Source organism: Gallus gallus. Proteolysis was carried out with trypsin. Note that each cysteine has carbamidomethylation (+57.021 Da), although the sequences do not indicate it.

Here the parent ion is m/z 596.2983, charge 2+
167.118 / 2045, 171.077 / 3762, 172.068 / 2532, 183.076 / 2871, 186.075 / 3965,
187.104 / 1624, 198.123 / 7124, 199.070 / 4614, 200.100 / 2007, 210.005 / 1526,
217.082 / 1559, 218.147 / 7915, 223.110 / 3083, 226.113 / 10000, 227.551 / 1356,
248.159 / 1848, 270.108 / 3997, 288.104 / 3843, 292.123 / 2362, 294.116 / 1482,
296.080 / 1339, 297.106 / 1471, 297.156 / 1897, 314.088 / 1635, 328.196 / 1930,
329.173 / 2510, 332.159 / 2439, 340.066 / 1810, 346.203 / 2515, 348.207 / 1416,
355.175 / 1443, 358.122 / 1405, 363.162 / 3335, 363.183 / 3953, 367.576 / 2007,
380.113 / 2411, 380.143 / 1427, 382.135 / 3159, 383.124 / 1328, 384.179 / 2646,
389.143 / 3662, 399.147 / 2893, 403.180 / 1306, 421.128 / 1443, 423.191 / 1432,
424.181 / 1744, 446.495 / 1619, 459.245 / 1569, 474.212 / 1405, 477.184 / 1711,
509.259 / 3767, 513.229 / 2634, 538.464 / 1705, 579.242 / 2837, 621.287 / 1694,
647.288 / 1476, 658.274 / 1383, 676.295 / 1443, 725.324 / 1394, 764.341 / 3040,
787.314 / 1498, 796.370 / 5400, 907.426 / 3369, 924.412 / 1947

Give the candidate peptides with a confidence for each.
GIPQASEYQAK (prob. 99%)

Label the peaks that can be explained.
{"218.147": "y2", "328.196": "y3-H2O", "329.173": "y3-NH3", "346.203": "y3", "363.162": "int YQA", "363.183": "y6²⁺", "380.143": "int SEY", "384.179": "int PQAS", "509.259": "y4", "513.229": "int PQASE", "621.287": "y5-NH3", "725.324": "y6", "796.370": "y7", "907.426": "y8-NH3", "924.412": "y8"}

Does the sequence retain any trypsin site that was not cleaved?
No missed sites.

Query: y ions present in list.
y2, y3, y4, y6, y7 and y8.

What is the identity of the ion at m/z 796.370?
The m/z 796.370 peak is y7, meaning the last 7 residues (ASEYQAK), charge 1+.